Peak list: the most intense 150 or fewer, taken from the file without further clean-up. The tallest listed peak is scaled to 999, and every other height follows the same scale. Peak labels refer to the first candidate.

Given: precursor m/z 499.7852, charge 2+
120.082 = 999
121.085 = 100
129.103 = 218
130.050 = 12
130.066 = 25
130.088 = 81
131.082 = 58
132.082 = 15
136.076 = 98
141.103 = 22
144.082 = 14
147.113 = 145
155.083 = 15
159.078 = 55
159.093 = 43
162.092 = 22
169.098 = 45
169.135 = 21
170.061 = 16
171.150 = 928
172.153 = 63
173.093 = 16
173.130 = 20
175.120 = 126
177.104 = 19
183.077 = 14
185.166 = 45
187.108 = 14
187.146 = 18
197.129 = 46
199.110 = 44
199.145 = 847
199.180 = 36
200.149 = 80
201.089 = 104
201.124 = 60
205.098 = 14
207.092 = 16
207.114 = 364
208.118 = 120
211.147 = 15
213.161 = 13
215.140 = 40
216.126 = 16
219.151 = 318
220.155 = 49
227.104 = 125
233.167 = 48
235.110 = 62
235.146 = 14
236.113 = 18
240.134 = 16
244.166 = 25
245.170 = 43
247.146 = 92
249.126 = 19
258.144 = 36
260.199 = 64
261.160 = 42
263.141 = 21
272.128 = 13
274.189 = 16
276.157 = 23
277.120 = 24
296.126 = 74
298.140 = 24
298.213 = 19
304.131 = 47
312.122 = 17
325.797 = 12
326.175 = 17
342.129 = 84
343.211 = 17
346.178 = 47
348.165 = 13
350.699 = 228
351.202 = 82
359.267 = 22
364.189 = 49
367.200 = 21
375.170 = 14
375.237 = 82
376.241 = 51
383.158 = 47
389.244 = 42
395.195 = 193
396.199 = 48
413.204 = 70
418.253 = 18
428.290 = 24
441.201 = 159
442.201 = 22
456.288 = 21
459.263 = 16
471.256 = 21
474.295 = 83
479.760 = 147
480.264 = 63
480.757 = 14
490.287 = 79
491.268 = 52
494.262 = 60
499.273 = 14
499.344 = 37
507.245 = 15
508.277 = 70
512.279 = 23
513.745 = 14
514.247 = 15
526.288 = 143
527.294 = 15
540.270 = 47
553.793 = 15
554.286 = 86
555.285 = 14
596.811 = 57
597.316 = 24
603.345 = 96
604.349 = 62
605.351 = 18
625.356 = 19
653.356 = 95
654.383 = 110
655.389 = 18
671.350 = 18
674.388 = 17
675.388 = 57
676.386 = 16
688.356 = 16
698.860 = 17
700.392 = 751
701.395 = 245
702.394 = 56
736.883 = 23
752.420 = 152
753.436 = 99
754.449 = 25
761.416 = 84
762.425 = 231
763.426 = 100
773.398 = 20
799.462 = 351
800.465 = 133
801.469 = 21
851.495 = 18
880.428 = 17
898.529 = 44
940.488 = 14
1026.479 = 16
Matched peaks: imm. F at 120.082 | a2 at 219.151 | y1-H2O at 129.103 | y6 at 752.420 | y1 at 147.113 | imm. F isotope at 121.085 | imm. Y at 136.076 | y5 at 653.356 | b2 at 247.146 | y1-NH3 at 130.088 | y4 at 490.287 | precursor-NH3^2+ at 491.268 | internal-VYT at 364.189 | a2 isotope at 220.155 | internal-VYT-H2O at 346.178 | y3 at 389.244 | y2-H2O at 258.144 | y2 at 276.157 | y7 at 851.495 | internal-YTLE at 507.245
Possible sequences:
1. FVVYTLEK | very high
Formula: C49H75N9O13 | Calculated monoisotopic mass: 997.5484 Da | Order taken from the database: none

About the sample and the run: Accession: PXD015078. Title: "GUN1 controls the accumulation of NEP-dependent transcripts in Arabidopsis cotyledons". The sample under study is from Arabidopsis thaliana. Sample conditions: strain: Col-0; genotype: wild type; material: seedlings (cotyledons); treatment: lincomycin; time: 6 days after sowing; extract: soluble protein fraction. enzyme=trypsin. Note that the instrument was Q Exactive.